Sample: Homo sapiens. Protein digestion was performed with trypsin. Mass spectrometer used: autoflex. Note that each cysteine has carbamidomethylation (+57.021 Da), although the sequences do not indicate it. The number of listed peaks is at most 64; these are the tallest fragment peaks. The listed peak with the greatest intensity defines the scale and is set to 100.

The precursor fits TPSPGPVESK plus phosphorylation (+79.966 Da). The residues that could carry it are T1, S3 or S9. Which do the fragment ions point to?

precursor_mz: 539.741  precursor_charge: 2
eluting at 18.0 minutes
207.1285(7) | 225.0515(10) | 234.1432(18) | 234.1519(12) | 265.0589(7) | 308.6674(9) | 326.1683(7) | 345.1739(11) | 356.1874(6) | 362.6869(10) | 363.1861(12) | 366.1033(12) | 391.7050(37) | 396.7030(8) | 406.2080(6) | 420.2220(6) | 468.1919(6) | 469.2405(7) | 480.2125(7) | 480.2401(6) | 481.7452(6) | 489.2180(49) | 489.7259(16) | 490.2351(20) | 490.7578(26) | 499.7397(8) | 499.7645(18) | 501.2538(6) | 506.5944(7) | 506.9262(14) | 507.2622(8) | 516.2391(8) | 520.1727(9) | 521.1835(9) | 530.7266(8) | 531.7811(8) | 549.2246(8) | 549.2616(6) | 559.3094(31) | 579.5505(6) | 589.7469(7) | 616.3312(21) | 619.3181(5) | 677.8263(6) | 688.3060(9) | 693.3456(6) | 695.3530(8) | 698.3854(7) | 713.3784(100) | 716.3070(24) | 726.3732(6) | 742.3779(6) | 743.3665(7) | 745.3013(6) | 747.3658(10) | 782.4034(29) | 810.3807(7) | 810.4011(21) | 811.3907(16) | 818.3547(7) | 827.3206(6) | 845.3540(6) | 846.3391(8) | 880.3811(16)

Site = S3; peptide = TPS(ph)PGPVESK. y9^2 at 489.2180 and y8 at 880.3811 can be explained by S3 but not by T1. Supporting ion data: y5 at 559.3094, y7 at 713.3784 and b7 at 716.3070. Fit: S3, not S9.

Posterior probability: 0.99
Peak annotations: {"y2": 234.1432, "internal PS(ph)": 265.0589, "y6^2": 308.6674, "internal PVE": 326.1683, "y3-H2O": 345.1739, "y3": 363.1861, "b3": 366.1033, "y8-H3PO4^2": 391.7050, "y9-H2O^2": 480.2125, "internal PGPVE": 480.2401, "y9^2": 489.2180, "precursor-H3PO4^2": 490.7578, "b5": 520.1727, "y5": 559.3094, "y6": 616.3312, "a7": 688.3060, "y7": 713.3784, "b7": 716.3070, "b8-H3PO4": 747.3658, "y8-H3PO4": 782.4034, "b8-H2O": 827.3206, "b8": 845.3540, "y8": 880.3811}